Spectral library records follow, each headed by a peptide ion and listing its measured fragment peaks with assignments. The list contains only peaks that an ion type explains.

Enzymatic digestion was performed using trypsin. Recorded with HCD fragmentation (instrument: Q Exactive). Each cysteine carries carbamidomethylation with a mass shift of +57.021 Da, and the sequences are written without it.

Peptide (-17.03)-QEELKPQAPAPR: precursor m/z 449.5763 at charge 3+
[
m/z:101.072, h:22, assignment:imm(Q)
m/z:102.056, h:42, assignment:imm(E)
m/z:158.093, h:12, assignment:y1-NH3+
m/z:175.119, h:59, assignment:y1+
m/z:213.087, h:16, assignment:a2+
m/z:220.635, h:34, assignment:y4++
m/z:241.082, h:31, assignment:b2+
m/z:255.145, h:14, assignment:y2-NH3+
m/z:272.172, h:25, assignment:y2+
m/z:297.156, h:10, assignment:PQA internal
m/z:343.209, h:29, assignment:y3+
m/z:354.217, h:9, assignment:KPQ internal
m/z:368.709, h:18, assignment:y7++
m/z:370.125, h:12, assignment:b3+
m/z:425.251, h:9, assignment:KPQA internal
m/z:432.757, h:22, assignment:y8++
m/z:440.262, h:100, assignment:y4+
m/z:511.299, h:17, assignment:y5+
m/z:545.312, h:9, assignment:y10-NH3++
m/z:622.333, h:10, assignment:y6-NH3+
m/z:736.411, h:35, assignment:y7+
]
Reliability: 0.99

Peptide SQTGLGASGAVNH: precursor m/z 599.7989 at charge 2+
[
m/z:101.071, h:9, assignment:imm(Q)
m/z:110.072, h:39, assignment:imm(H)
m/z:156.077, h:32, assignment:y1+
m/z:159.077, h:9, assignment:TG internal
m/z:198.087, h:8, assignment:b2-H2O+
m/z:199.072, h:19, assignment:b2-NH3+
m/z:216.098, h:100, assignment:b2+
m/z:252.109, h:9, assignment:y2-H2O+
m/z:253.093, h:10, assignment:y2-NH3+
m/z:270.121, h:45, assignment:y2+
m/z:317.146, h:14, assignment:b3+
m/z:356.157, h:16, assignment:b4-H2O+
m/z:369.187, h:16, assignment:y3+
m/z:374.167, h:8, assignment:b4+
m/z:469.240, h:9, assignment:b5-H2O+
m/z:497.251, h:15, assignment:y5+
m/z:584.281, h:28, assignment:y6+
m/z:597.297, h:8, assignment:b7-H2O+
m/z:655.313, h:10, assignment:y7+
m/z:694.323, h:9, assignment:y8-H2O+
m/z:695.313, h:8, assignment:y8-NH3+
m/z:712.338, h:64, assignment:y8+
m/z:825.427, h:13, assignment:y9+
m/z:882.444, h:28, assignment:y10+
m/z:983.494, h:31, assignment:y11+
]
Reliability: 0.99